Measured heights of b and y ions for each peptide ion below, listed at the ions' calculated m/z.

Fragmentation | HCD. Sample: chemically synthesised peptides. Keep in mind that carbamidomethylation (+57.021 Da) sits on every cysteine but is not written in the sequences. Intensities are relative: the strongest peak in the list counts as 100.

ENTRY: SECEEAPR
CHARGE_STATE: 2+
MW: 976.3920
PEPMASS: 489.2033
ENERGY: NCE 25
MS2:
(175.119,4%) = y1
(217.082,45%) = b2
(272.172,24%) = y2
(343.209,23%) = y3
(377.113,13%) = b3
(381.166,84%) = y6++
(445.687,5%) = y7++
(472.251,31%) = y4
(506.155,5%) = b4
(601.294,43%) = y5
(635.198,3%) = b5
(706.235,2%) = b6
(761.325,100%) = y6
//

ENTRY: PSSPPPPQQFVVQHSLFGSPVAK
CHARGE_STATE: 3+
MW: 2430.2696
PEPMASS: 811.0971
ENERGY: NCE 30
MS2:
(147.113,11%) = y1
(185.092,26%) = b2
(218.150,18%) = y2
(272.124,13%) = b3
(369.177,7%) = b4
(414.271,25%) = y4
(466.230,5%) = b5
(501.303,3%) = y5
(521.788,11%) = y10++
(558.325,16%) = y6
(635.351,2%) = y12++
(705.393,19%) = y7
(818.477,16%) = y8
(886.478,2%) = y16++
(905.509,28%) = y9
(916.452,2%) = b9
(935.005,22%) = y17++
(983.531,100%) = y18++
(1032.057,88%) = y19++
(1042.568,21%) = y10
(1063.521,3%) = b10
(1080.584,42%) = y20++
(1167.616,4%) = y22++
(1170.627,7%) = y11
(1269.695,4%) = y12
(1368.763,2%) = y13
//

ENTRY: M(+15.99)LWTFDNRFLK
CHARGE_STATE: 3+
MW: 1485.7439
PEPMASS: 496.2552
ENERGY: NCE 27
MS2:
(147.113,13%) = y1
(260.197,2%) = y2
(261.127,11%) = b2
(339.208,50%) = y5++
(396.722,3%) = y6++
(407.265,1%) = y3
(447.206,7%) = b3
(470.256,15%) = y7++
(520.780,63%) = y8++
(540.750,2%) = b8++
(548.254,1%) = b4
(613.819,100%) = y9++
(670.362,19%) = y10++
(677.409,6%) = y5
(792.436,6%) = y6
(939.505,9%) = y7
(1040.552,6%) = y8
//

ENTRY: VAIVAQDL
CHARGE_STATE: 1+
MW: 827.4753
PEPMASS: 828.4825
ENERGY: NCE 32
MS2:
(132.102,8%) = y1
(171.113,31%) = b2
(247.129,4%) = y2
(284.197,100%) = b3
(375.187,10%) = y3
(383.265,17%) = b4
(446.225,6%) = y4
(454.302,10%) = b5
(545.293,3%) = y5
(582.361,3%) = b6
(697.388,3%) = b7
//

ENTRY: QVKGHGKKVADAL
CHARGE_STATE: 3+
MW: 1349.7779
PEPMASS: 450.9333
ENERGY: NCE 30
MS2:
(132.102,85%) = y1
(203.139,26%) = y2
(228.134,5%) = b2
(275.658,10%) = b5++
(368.217,7%) = b7++
(432.264,14%) = b8++
(469.775,6%) = y9++
(481.798,13%) = b9++
(498.285,19%) = y10++
(517.317,41%) = b10++
(550.310,11%) = b5
(562.333,34%) = y11++
(574.830,45%) = b11++
(610.349,100%) = b12++
(611.867,33%) = y12++
(616.366,5%) = y6
(735.426,6%) = b7
(801.483,6%) = y8
//

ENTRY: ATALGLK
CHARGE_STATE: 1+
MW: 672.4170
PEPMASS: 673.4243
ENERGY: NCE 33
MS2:
(147.113,35%) = y1
(173.092,10%) = b2
(244.129,18%) = b3
(260.197,32%) = y2
(317.218,100%) = y3
(357.213,8%) = b4
(414.235,47%) = b5
(430.302,56%) = y4
(501.340,36%) = y5
(527.319,12%) = b6
(602.387,11%) = y6
//

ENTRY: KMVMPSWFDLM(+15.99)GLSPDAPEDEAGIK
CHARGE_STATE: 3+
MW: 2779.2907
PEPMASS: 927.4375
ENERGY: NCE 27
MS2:
(147.113,4%) = y1
(260.143,2%) = b2
(317.218,3%) = y3
(359.211,7%) = b3
(388.255,3%) = y4
(429.714,5%) = y8++
(465.232,2%) = y9++
(490.252,28%) = b4
(517.298,5%) = y5
(561.759,2%) = b9++
(571.272,52%) = y11++
(587.304,2%) = b5
(614.788,20%) = y12++
(618.301,3%) = b10++
(632.325,4%) = y6
(674.336,3%) = b6
(691.819,5%) = b11++
(720.330,11%) = b12++
(761.368,2%) = y7
(773.359,3%) = y15++
(776.872,6%) = b13++
(820.388,13%) = b14++
(858.420,44%) = y8
(860.416,11%) = b7
(929.457,21%) = y9
(960.948,2%) = y18++
(1007.484,7%) = b8
(1044.484,13%) = y10
(1122.511,11%) = b9
(1132.507,2%) = b20++
(1141.537,100%) = y11
(1146.031,3%) = y21++
(1228.569,48%) = y12
(1235.595,10%) = b10
(1341.653,2%) = y13
(1382.630,5%) = b11
(1398.675,7%) = y14
(1439.652,6%) = b12
(1545.710,2%) = y15
(1552.736,8%) = b13
(1639.768,7%) = b14
//

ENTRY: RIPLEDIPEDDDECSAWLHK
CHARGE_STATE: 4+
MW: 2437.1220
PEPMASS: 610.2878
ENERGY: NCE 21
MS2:
(270.192,2%) = b2
(305.190,2%) = b5++
(362.703,7%) = b6++
(419.245,4%) = b7++
(480.329,5%) = b4
(534.556,70%) = y13+++
(609.372,4%) = b5
(688.283,2%) = y11++
(724.399,53%) = b6
(752.804,3%) = y12++
(801.330,100%) = y13++
(837.483,22%) = b7
(915.386,2%) = y15++
//

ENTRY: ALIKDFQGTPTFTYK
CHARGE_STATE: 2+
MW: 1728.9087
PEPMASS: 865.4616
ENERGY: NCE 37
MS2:
(147.113,36%) = y1
(185.128,60%) = b2
(298.213,9%) = b3
(310.176,43%) = y2
(411.224,39%) = y3
(426.307,1%) = b4
(541.334,25%) = b5
(558.292,25%) = y4
(659.340,16%) = y5
(688.403,8%) = b6
(716.859,9%) = y12++
(756.393,100%) = y6
(773.401,5%) = y13++
(816.461,6%) = b7
(857.440,12%) = y7
(873.483,2%) = b8
(914.462,35%) = y8
(974.531,9%) = b9
(1042.520,7%) = y9
(1189.589,15%) = y10
(1304.616,23%) = y11
(1432.711,10%) = y12
//

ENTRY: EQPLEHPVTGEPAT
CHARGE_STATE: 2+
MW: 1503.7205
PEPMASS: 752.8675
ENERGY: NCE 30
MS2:
(120.066,5%) = y1
(191.103,6%) = y2
(258.108,30%) = b2
(288.155,100%) = y3
(355.161,2%) = b3
(575.267,2%) = y6
(597.288,3%) = b5
(624.317,4%) = y12++
(657.820,1%) = b12++
(688.346,2%) = y13++
(693.338,1%) = b13++
(734.347,13%) = b6
(771.388,8%) = y8
(908.447,2%) = y9
(930.468,4%) = b8
(1031.516,3%) = b9
(1037.490,2%) = y10
(1088.537,3%) = b10
(1150.574,1%) = y11
(1217.580,37%) = b11
(1247.627,31%) = y12
//

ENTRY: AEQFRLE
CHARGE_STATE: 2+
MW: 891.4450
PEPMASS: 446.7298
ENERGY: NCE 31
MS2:
(148.060,9%) = y1
(201.087,24%) = b2
(261.145,7%) = y2
(329.146,3%) = b3
(417.246,18%) = y3
(564.314,53%) = y4
(632.315,5%) = b5
(692.373,100%) = y5
(821.415,10%) = y6
//

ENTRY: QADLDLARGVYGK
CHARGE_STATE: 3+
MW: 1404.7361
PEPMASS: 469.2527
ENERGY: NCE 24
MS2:
(147.113,4%) = y1
(200.103,47%) = b2
(204.134,5%) = y2
(340.198,4%) = y6++
(367.198,8%) = y3
(375.716,15%) = y7++
(432.259,47%) = y8++
(466.266,3%) = y4
(489.772,100%) = y9++
(523.287,3%) = y5
(546.314,36%) = y10++
(601.812,100%) = b11++
(603.828,62%) = y11++
(630.323,6%) = b12++
(639.346,16%) = y12++
(750.426,2%) = y7
(863.510,2%) = y8
(978.537,2%) = y9
//

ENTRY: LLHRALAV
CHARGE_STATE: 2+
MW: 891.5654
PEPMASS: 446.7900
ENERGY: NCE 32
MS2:
(118.086,29%) = y1
(189.123,41%) = y2
(227.175,7%) = b2
(260.671,6%) = b4++
(296.190,20%) = b5++
(333.706,55%) = y6++
(352.732,13%) = b6++
(364.234,5%) = b3
(388.250,9%) = b7++
(390.248,18%) = y7++
(520.335,7%) = b4
(529.346,22%) = y5
(591.373,19%) = b5
(666.405,100%) = y6
(704.457,14%) = b6
(775.494,13%) = b7
(779.489,21%) = y7
//